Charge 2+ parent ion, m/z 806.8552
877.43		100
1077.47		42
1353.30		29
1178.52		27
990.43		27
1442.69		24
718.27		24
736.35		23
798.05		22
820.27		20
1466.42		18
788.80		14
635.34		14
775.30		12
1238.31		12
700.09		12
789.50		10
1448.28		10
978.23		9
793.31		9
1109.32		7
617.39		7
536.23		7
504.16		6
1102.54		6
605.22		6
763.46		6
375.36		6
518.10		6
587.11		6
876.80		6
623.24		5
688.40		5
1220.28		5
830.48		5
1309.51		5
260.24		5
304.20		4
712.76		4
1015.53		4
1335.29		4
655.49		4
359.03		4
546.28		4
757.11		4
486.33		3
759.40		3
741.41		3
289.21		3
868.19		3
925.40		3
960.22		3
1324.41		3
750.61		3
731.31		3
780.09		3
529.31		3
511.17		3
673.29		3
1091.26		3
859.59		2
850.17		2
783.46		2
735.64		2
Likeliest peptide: MGDMTSLGGQMEDLK
Certainty: near certain
Elemental formula: C64H109N17O25S3 | Bonds covered: 14 of 14 | Protein's organism: Trichonephila clavipes | Termini: one end was not made by the enzyme | Residues whose order the peaks leave open: none
Assigned peaks: y2 at 260.24, b3 at 304.20, y3 at 375.36, y4-H2O at 486.33, y4 at 504.16, b5-H2O at 518.10, b5 at 536.23, b6-H2O at 605.22, b6 at 623.24, y5 at 635.34, y12 2+ at 655.49, y13 2+ at 712.76, b7-H2O at 718.27, b7 at 736.35, y14 2+ at 741.41, y6 at 763.46, b8-H2O at 775.30, b8 at 793.31, precursor-H2O 2+ at 798.05, y7 at 820.27, b9 at 850.17, y8 at 877.43, b10-H2O at 960.22, b10 at 978.23, y9 at 990.43, y10 at 1077.47, b11-H2O at 1091.26, b11 at 1109.32, y11 at 1178.52, b12-H2O at 1220.28, b12 at 1238.31, y12 at 1309.51, b13 at 1353.30, b14 at 1466.42

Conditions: Species sampled: Trichonephila clavipes. Digestion: trypsin. The instrument in this experiment was LTQ Orbitrap. The fragment scans are low resolution (about ±0.5 m/z).